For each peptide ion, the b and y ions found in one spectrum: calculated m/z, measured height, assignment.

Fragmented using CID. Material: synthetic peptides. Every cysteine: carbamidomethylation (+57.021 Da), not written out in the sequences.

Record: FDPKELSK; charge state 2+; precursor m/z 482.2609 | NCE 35
263.1026 ... 13% (b2),
347.2289 ... 2% (y3),
351.2133 ... 100% (y6^2),
408.7267 ... 3% (y7^2),
476.2715 ... 4% (y4),
604.3665 ... 2% (y5),
617.2930 ... 2% (b5),
701.4192 ... 33% (y6),
817.4091 ... 1% (b7)

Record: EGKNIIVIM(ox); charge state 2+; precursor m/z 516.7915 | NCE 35
166.0532 ... 44% (y1),
215.1082 ... 5% (b4^2),
279.1373 ... 100% (y2),
315.1663 ... 1% (b3),
377.7265 ... 2% (b7^2),
378.2057 ... 63% (y3),
423.7595 ... 5% (y7^2),
429.2092 ... 1% (b4),
434.2686 ... 5% (b8^2),
452.2702 ... 2% (y8^2),
491.2898 ... 26% (y4),
542.2933 ... 10% (b5),
604.3738 ... 2% (y5),
655.3774 ... 33% (b6),
718.4167 ... 3% (y6),
754.4457 ... 50% (b7),
846.5117 ... 1% (y7),
867.5298 ... 41% (b8)

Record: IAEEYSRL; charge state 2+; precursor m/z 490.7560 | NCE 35
185.1284 ... 35% (b2),
269.6528 ... 5% (y4^2),
288.2030 ... 9% (y2),
314.1711 ... 13% (b3),
375.2350 ... 35% (y3),
398.6954 ... 16% (y6^2),
425.2087 ... 50% (b7^2),
434.2140 ... 6% (y7^2),
443.2137 ... 18% (b4),
538.2984 ... 52% (y4),
606.2770 ... 8% (b5),
667.3409 ... 43% (y5),
693.3090 ... 2% (b6),
796.3835 ... 100% (y6),
849.4101 ... 11% (b7),
867.4207 ... 25% (y7)

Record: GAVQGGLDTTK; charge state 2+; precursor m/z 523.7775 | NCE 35
228.1343 ... 36% (b3),
248.1605 ... 4% (y2),
346.1847 ... 2% (y7^2),
349.2082 ... 10% (y3),
356.1928 ... 14% (b4),
410.2140 ... 25% (y8^2),
413.2143 ... 9% (b5),
459.7482 ... 67% (y9^2),
464.2351 ... 17% (y4),
470.2358 ... 7% (b6),
495.2667 ... 5% (y10^2),
577.3192 ... 5% (y5),
583.3198 ... 10% (b7),
634.3406 ... 23% (y6),
691.3621 ... 100% (y7),
698.3468 ... 10% (b8),
799.3945 ... 5% (b9),
819.4207 ... 50% (y8),
900.4421 ... 9% (b10),
918.4891 ... 5% (y9)

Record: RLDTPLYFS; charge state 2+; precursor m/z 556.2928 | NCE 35
253.1183 ... 19% (y2),
416.1816 ... 4% (y3),
430.2372 ... 10% (b7^2),
486.2671 ... 3% (b4),
503.7715 ... 100% (b8^2),
626.3184 ... 3% (y5),
696.4039 ... 9% (b6),
859.4672 ... 45% (b7),
1006.5356 ... 2% (b8)

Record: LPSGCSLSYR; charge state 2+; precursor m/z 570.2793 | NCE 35
211.1441 ... 3% (b2),
298.1761 ... 1% (b3),
338.1823 ... 2% (y2),
393.1842 ... 1% (y6^2),
425.2143 ... 6% (y3),
465.2109 ... 3% (y8^2),
513.7373 ... 100% (y9^2),
515.2283 ... 3% (b5),
538.2984 ... 4% (y4),
625.3304 ... 9% (y5),
715.3444 ... 1% (b7),
785.3610 ... 4% (y6),
842.3825 ... 10% (y7),
929.4146 ... 24% (y8),
1026.4673 ... 3% (y9)

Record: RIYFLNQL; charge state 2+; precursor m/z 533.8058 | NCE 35
260.1605 ... 9% (y2),
270.1924 ... 5% (b2),
347.2078 ... 13% (b5^2),
374.2034 ... 22% (y3),
404.2292 ... 21% (b6^2),
433.2558 ... 23% (b3),
468.2585 ... 100% (b7^2),
487.2875 ... 8% (y4),
580.3242 ... 29% (b4),
634.3559 ... 12% (y5),
693.4083 ... 65% (b5),
797.4192 ... 4% (y6),
807.4512 ... 27% (b6),
935.5098 ... 19% (b7)

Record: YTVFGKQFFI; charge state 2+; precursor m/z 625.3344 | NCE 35
265.1183 ... 6% (b2),
279.1703 ... 16% (y2),
341.6998 ... 2% (y5^2),
364.1867 ... 5% (b3),
426.2387 ... 5% (y3),
486.2529 ... 5% (b8^2),
493.2789 ... 20% (y8^2),
511.2551 ... 17% (b4),
543.8027 ... 8% (y9^2),
554.2973 ... 6% (y4),
559.7871 ... 100% (b9^2),
568.2766 ... 30% (b5),
682.3923 ... 5% (y5),
696.3715 ... 3% (b6),
739.4138 ... 30% (y6),
824.4301 ... 5% (b7),
886.4822 ... 38% (y7),
971.4985 ... 36% (b8),
985.5505 ... 20% (y8),
1118.5669 ... 12% (b9)

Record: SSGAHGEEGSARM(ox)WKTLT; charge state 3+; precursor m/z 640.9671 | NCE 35
232.0928 ... 2% (b3),
233.1496 ... 4% (y2),
303.1299 ... 2% (b4),
440.1888 ... 14% (b5),
462.2922 ... 4% (y4),
497.2103 ... 2% (b6),
511.7762 ... 2% (y8^2),
555.2922 ... 12% (y9^2),
563.7473 ... 21% (b12^2),
583.8030 ... 29% (y10^2),
626.2529 ... 9% (b7),
648.3715 ... 2% (y5),
712.8456 ... 4% (y12^2),
730.3046 ... 30% (b14^2),
741.3563 ... 50% (y13^2),
755.2955 ... 11% (b8),
794.3521 ... 100% (b15^2),
795.4069 ... 32% (y6),
809.8857 ... 38% (y14^2),
812.3170 ... 4% (b9),
844.8759 ... 14% (b16^2),
873.9150 ... 14% (y16^2),
901.4180 ... 5% (b17^2)

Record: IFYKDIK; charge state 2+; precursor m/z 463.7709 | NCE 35
147.1128 ... 3% (y1),
260.1969 ... 58% (y2),
261.1598 ... 8% (b2),
407.2289 ... 4% (y6^2),
552.3181 ... 4% (b4),
666.3821 ... 19% (y5),
667.3450 ... 100% (b5),
780.4291 ... 2% (b6),
813.4505 ... 3% (y6)

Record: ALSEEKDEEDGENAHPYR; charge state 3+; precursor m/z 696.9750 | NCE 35
272.1605 ... 2% (b3),
286.6506 ... 11% (y4^2),
322.1692 ... 2% (y5^2),
338.1823 ... 4% (y2),
379.1906 ... 9% (y6^2),
401.2031 ... 2% (b4),
435.2350 ... 100% (y3),
443.7119 ... 2% (y7^2),
472.2227 ... 31% (y8^2),
516.2300 ... 2% (b9^2),
529.7361 ... 9% (y9^2),
530.2457 ... 10% (b5),
572.2939 ... 41% (y4),
573.7435 ... 15% (b10^2),
594.2574 ... 6% (y10^2),
602.2542 ... 1% (b11^2),
643.3311 ... 27% (y5),
658.3406 ... 10% (b6),
666.7755 ... 4% (b12^2),
716.2922 ... 10% (y12^2),
723.7970 ... 2% (b13^2),
757.3740 ... 20% (y6),
759.3156 ... 14% (b14^2),
773.3676 ... 8% (b7),
780.3397 ... 25% (y13^2),
827.8450 ... 44% (b15^2),
844.8610 ... 26% (y14^2),
876.3714 ... 4% (b16^2),
886.4166 ... 3% (y7),
902.4102 ... 6% (b8),
909.3823 ... 13% (y15^2),
943.4380 ... 19% (y8),
952.8983 ... 96% (y16^2),
957.9030 ... 5% (b17^2),
1009.4403 ... 1% (y17^2),
1031.4528 ... 7% (b9),
1058.4650 ... 6% (y9),
1146.4797 ... 19% (b10),
1187.5076 ... 2% (y10),
1203.5012 ... 2% (b11),
1316.5502 ... 2% (y11),
1332.5437 ... 3% (b12),
1517.6238 ... 5% (b14)